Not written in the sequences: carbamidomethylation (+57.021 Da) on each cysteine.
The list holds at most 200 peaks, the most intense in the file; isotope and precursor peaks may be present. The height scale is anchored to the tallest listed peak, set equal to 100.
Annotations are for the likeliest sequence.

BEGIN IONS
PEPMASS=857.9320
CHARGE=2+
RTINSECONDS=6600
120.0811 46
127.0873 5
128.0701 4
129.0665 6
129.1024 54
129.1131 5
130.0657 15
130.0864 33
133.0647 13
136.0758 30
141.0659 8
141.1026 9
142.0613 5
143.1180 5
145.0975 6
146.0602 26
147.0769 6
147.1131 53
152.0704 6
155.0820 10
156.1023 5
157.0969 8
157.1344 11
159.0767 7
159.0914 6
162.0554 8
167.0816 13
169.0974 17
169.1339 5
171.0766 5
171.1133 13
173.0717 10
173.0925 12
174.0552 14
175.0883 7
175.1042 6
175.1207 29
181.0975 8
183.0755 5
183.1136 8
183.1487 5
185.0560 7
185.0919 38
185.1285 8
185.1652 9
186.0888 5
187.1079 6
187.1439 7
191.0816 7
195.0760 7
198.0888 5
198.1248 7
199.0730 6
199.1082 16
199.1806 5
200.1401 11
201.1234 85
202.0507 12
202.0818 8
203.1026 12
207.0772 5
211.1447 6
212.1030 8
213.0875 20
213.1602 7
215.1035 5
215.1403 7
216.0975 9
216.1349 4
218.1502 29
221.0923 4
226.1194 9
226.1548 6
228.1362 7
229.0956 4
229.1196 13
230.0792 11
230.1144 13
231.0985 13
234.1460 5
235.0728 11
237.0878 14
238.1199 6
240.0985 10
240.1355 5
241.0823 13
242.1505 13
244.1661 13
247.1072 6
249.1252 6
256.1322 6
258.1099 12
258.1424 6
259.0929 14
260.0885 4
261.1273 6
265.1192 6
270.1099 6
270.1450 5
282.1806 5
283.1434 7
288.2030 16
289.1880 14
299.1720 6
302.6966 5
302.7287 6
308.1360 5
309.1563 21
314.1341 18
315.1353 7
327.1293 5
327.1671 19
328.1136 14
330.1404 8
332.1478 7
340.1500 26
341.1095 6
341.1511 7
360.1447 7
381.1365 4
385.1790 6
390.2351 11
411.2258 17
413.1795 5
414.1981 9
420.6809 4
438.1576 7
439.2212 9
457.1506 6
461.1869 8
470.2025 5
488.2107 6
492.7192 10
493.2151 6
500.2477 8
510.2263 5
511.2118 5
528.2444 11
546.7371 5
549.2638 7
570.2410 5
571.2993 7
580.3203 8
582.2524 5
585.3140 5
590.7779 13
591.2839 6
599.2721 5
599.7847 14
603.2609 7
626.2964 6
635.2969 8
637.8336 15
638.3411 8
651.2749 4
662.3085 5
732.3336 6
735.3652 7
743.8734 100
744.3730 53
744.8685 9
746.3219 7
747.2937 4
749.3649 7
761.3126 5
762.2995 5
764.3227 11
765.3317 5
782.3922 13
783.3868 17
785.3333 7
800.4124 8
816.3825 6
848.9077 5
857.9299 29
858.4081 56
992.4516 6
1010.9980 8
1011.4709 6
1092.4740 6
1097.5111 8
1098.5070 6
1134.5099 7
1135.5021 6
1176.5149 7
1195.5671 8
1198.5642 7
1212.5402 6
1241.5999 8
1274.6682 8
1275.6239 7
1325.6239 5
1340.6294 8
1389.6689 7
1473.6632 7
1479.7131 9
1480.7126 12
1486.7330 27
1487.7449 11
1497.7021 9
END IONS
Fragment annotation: {"129.1024": "y1-H2O", "129.1131": "imm R", "130.0864": "y1-NH3", "147.1131": "y1", "200.1401": "y2-H2O", "201.1234": "a2", "218.1502": "y2", "229.1196": "b2", "289.1880": "y3", "328.1136": "PDD internal", "390.2351": "y4", "570.2410": "PDDEI internal", "580.3203": "y10++", "637.8336": "y11++", "638.3411": "y11++ iso1", "735.3652": "y13-NH3++", "743.8734": "y13++", "744.3730": "y13++ iso1", "744.8685": "y13++ iso2", "749.3649": "b13++", "800.4124": "y14++", "857.9299": "parent++", "1212.5402": "b10", "1274.6682": "y11", "1325.6239": "b11", "1479.7131": "b13-H2O", "1480.7126": "b13-H2O iso1", "1486.7330": "y13", "1487.7449": "y13 iso1", "1497.7021": "b13"}
Match: DIPDDEIEREITAAK (prob. 99%)
Elemental formula: C72H119N19O29; Error: +4.3 ppm; From protein: Condensin complex subunit dpy-26 (dpy-26, G5EGE9); Taxon: Caenorhabditis elegans

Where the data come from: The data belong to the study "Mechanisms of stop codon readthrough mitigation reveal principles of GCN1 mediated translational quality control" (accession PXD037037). The study covers Caenorhabditis elegans and Homo sapiens. Protease for the digest: trypsin. MS instrument: Q Exactive HF | fragmentation: HCD.